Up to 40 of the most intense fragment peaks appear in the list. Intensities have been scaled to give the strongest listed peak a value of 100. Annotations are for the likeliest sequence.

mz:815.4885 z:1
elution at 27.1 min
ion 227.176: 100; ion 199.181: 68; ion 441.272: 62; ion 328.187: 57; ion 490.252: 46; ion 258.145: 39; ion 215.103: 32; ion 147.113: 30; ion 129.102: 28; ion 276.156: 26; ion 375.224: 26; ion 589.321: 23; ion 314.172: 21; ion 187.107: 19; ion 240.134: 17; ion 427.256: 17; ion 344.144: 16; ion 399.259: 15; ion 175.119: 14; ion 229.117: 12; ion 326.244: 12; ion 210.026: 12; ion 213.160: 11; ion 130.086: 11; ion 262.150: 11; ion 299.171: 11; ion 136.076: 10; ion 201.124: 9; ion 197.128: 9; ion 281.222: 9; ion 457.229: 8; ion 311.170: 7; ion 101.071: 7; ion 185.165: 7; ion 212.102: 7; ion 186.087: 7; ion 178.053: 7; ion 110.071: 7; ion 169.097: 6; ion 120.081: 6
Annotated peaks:
147.113 y1
276.156 y2
375.224 y3
490.252 y4
589.321 y5
227.176 b2
326.244 b3
441.272 b4
129.102 y1-H2O
258.145 y2-H2O
199.181 a2
185.165 LV-CO internal
187.107 VD-CO internal
201.124 VE-CO internal
213.160 LV internal
215.103 VD internal
229.117 VE internal
314.172 VDV internal
328.187 LVD internal
344.144 DVE internal
427.256 LVDV internal
Peptide matches:
- ILVDVEK | 0.99
Modified residues: none | Calculated mass: 814.4800 Da | Precursor mass error: +1.5 ppm | Intensity explained: 79% | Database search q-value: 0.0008 | Protein match: Glycogen phosphorylase, brain form (Pygb, Q8CI94) | Protein positions: 353-359 | Species: Mus musculus | Order not shown by the fragments: none

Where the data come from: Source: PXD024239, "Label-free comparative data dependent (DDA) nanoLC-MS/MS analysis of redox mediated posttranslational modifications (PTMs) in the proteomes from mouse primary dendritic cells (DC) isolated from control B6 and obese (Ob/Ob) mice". Species: Mus musculus. The study asks whether obesity and type 2 diabetes-like metabolic conditions increase glycation, glycoxidation and carbonylation of proteins in antigen presenting cells. Dendritic cells were isolated from leptin-deficient Ob/Ob mice and age-matched C57BL/6 controls in biological triplicates, and label-free bottom-up proteomics mapped redox-mediated post-translational modifications. Peptides were generated by digestion with trypsin. Instrument for these spectra: Q Exactive HF.